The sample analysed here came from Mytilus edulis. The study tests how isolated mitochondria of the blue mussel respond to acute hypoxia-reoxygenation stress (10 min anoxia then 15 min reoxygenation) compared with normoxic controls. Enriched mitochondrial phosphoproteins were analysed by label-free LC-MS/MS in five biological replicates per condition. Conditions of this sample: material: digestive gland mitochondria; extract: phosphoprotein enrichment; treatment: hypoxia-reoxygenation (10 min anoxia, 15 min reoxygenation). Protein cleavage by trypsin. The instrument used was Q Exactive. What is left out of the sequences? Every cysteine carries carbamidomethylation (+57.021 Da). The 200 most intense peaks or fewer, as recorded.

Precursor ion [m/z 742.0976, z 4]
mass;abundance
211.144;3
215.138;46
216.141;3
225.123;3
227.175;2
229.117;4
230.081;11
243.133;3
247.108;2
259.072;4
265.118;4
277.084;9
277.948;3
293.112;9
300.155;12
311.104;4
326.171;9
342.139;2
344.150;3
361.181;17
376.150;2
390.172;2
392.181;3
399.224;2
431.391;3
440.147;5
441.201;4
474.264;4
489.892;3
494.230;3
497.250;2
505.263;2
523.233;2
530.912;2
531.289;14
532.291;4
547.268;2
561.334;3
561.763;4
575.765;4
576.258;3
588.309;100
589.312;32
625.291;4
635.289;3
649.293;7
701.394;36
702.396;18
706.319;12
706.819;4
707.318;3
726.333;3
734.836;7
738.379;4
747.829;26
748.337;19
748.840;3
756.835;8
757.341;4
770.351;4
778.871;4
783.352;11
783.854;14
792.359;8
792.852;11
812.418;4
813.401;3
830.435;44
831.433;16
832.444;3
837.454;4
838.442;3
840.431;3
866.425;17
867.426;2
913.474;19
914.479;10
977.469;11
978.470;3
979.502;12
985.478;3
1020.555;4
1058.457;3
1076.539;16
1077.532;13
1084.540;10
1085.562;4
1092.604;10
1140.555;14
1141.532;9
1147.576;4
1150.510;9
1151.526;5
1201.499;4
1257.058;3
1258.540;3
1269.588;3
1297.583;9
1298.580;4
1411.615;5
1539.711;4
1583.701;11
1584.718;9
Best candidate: EIPLDDNFREYFNTAYM(ox)ELGGLGER
P(correct): 0.90
Modifications: oxidation on M17
Chemical formula: C131H193N33O44S
Monoisotopic mass: 2964.3600 Da
Backbone bonds with an ion: 10 of 24
Order taken from the database: E1-I2, P3-L4, D5-F12, N13-Y16, G23-R25
Peak annotations: 211.144 internal IP, 215.138 a2, 216.141 a2 isotope, 225.123 b2-H2O, 229.117 internal LD, 243.133 b2, 259.072 internal M(ox)E-H2O, 265.118 internal EY-CO, 277.084 internal M(ox)E, 293.112 internal EY, 300.155 internal ELG, 311.104 internal YM(ox), 326.171 internal PLD, 361.181 y3, 440.147 internal YM(ox)E, 441.201 internal PLDD, 474.264 y4, 531.289 y5, 532.291 y5 isotope, 561.763 y10-H2O 2+, 588.309 y6, 589.312 y6 isotope, 701.394 y7, 702.396 y7 isotope, 770.351 b12 2+, 812.418 y8-H2O, 813.401 y8-NH3, 830.435 y8, 831.433 y8 isotope, 913.474 y9-CH4SO, 914.479 y9-CH4SO isotope, 977.469 y9, 978.470 y9 isotope, 1076.539 y10-CH4SO, 1147.576 y11-CH4SO, 1257.058 y21 2+, 1539.711 b12